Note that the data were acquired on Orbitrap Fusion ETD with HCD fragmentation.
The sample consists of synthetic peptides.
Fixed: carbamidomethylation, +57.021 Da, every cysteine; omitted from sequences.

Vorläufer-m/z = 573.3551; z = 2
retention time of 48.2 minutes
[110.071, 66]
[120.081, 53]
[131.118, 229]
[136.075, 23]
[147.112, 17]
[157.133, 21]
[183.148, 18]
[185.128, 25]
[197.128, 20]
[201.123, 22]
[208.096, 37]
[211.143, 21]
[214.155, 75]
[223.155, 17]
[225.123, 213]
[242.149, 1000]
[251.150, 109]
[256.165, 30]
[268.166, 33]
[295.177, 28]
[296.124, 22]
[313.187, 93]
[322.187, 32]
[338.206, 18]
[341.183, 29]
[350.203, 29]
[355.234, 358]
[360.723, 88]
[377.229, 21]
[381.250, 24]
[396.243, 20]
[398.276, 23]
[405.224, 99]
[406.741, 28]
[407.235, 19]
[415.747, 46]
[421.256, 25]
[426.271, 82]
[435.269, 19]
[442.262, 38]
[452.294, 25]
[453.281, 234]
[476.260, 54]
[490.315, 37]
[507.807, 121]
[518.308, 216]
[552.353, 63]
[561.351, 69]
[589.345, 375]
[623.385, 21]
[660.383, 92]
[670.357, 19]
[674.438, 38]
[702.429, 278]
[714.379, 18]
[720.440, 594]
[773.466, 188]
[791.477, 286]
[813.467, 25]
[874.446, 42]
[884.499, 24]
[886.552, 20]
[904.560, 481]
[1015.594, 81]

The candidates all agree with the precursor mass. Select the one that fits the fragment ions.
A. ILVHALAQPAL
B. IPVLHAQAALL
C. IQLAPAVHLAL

Select C (IQLAPAVHLAL). b and y ions matched: 1 for A, 3 for B and 13 for C.

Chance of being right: 99%
Peak identities: 453.281 (y(4)+), 552.353 (y(5)+ +V), 623.385 (y(6)+ +A), 720.440 (y(7)+ +P), 360.723 (y(7)++), 791.477 (y(8)+ +A), 396.243 (y(8)++), 904.560 (y(9)+ +L), 242.149 (b(2)+ +IQ), 355.234 (b(3)+ +L), 426.271 (b(4)+ +A), 415.747 (b(8)++), 507.807 (b(10)++ +LA), 185.128 (y(2)-H2O+), 435.269 (y(4)-H2O+), 1015.594 (y(10)-NH3+), 225.123 (b(2)-NH3+), 338.206 (b(3)-NH3+), 813.467 (b(8)-NH3+), 406.741 (b(8)-H2O++), 407.235 (b(8)-NH3++), 214.155 (a(2)+), 398.276 (a(4)+), 223.155 (internal HL-CO), 251.150 (internal HL), 268.166 (internal PAV), 313.187 (internal QLA), 322.187 (internal HLA), 405.224 (internal PAVH), 421.256 (internal AVHL), 518.308 (internal PAVHL), 589.345 (internal PAVHLA), 110.071 (H immonium)